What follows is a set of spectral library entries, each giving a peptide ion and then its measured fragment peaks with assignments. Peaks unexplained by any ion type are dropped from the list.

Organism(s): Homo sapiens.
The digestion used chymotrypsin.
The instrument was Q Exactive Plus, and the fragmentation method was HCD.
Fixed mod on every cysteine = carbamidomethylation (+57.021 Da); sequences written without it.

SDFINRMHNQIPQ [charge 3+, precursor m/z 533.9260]
m/z 678.827: 0.18 b11^2+
m/z 622.285: 0.90 b10^2+
m/z 613.276: 0.08 b10-18^2+
m/z 558.254: 0.43 b9^2+
m/z 528.253: 0.12 parent-17^3+
m/z 501.231: 0.12 b8^2+
m/z 244.129: 1.00 y2
m/z 227.102: 0.19 y2-17
m/z 203.066: 0.14 b2
m/z 147.076: 0.38 y1
m/z 130.049: 0.11 y1-17
m/z 120.081: 0.59 imm. F
m/z 110.071: 0.45 imm. H
m/z 101.071: 0.13 imm. Q
How sure: confident